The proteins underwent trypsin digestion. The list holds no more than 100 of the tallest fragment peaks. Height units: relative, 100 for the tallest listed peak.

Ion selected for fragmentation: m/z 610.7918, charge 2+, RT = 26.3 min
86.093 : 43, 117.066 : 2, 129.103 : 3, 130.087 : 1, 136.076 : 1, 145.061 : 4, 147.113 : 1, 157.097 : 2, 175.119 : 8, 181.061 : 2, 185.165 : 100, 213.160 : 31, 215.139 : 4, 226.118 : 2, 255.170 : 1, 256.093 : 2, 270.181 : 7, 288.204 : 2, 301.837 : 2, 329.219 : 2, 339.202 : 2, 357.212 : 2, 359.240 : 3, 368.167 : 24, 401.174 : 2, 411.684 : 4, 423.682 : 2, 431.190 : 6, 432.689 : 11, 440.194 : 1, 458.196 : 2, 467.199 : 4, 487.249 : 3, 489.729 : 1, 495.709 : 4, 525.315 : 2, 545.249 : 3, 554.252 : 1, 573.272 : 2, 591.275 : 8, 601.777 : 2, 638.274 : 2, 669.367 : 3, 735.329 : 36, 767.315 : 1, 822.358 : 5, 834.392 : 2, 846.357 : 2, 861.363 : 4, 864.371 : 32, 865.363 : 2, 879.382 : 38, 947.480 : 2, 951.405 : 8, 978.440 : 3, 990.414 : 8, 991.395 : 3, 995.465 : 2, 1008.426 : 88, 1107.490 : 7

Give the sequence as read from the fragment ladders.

The precursor's neutral mass is 1219.569 Da, given m/z 610.7918 and charge 2+.

y fragments, read from the C-terminus, starting with one water and one proton (19.018):
y1 175.119: +156.101 = R
y2 288.204: +113.085 = L/I
y3 359.240: +71.036 = A
y4 767.315: +408.075 = C(+305.07)
y5 864.371: +97.056 = P
y6 951.405: +87.034 = S
y7 1008.426: +57.021 = G
y8 1107.490: +99.064 = V
The last y ion falls 113.09 short of MH+, which corresponds to L/I

We read the b series from the N-terminus, starting from a proton (1.007):
b2 213.160: +212.153 = maybe L/I + V; order not shown
b3 270.181: +57.021 = G
b4 357.212: +87.031 = S

So the match is LVGSPC(+305.07)AIR, and its mass works out to 1219.569 Da. These steps cannot tell L from I.

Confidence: good, 90%
Fragment matches: 175.119 y1; 288.204 y2; 359.240 y3; 767.315 y4; 864.371 y5; 432.689 y5++; 951.405 y6; 1008.426 y7; 1107.490 y8; 554.252 y8++; 213.160 b2; 270.181 b3; 357.212 b4; 467.199 y6-H2O++; 990.414 y7-H2O; 991.395 y7-NH3; 495.709 y7-H2O++; 545.249 y8-H2O++; 339.202 b4-H2O; 185.165 a2; 329.219 a4; 117.066 internal GS-CO; 129.103 internal VG-CO; 145.061 internal GS; 157.097 internal VG